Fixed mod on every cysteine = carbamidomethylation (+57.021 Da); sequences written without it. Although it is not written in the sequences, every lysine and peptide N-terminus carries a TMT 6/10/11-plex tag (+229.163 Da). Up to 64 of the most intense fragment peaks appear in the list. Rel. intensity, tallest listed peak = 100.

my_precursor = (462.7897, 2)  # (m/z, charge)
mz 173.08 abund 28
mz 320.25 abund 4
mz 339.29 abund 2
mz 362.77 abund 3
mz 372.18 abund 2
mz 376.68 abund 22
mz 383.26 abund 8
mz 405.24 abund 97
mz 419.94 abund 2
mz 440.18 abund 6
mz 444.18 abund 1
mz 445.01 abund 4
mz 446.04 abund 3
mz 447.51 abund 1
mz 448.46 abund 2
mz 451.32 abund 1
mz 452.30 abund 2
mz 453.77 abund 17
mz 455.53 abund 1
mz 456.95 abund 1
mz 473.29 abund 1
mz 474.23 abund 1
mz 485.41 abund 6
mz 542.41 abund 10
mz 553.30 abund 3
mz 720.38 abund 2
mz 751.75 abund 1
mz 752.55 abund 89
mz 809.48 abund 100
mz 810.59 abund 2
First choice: AALGPLGP [99%]
Mods: only the fixed ones
Chemical formula: C40[13C]4H74N9[15N]O11
Monoisotopic mass: 923.5643 Da
Mass error: +0.6 ppm
Bonds covered: 5 of 7
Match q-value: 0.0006
Protein match: RasGAP-activating-like protein 1 (RASAL1, O95294)
Neutral mass: 923.565 Da
Order not shown by the fragments: A1-A2, P5-L6
Peak annotations: 173.08 is y2, 383.26 is y4, 440.18 is y5, 453.77 is p-H2O^2+, 485.41 is b3, 542.41 is b4, 553.30 is y6, 752.55 is b6, 809.48 is b7, 810.59 is b7 isotope

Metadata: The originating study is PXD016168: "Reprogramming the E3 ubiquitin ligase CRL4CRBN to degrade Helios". The sample material stems from Homo sapiens. The enzyme used for digestion was trypsin. For these measurements the instrument was Orbitrap Fusion Lumos and fragmentation was done by CID. Low-resolution MS/MS; allow 0.5 m/z on fragment masses.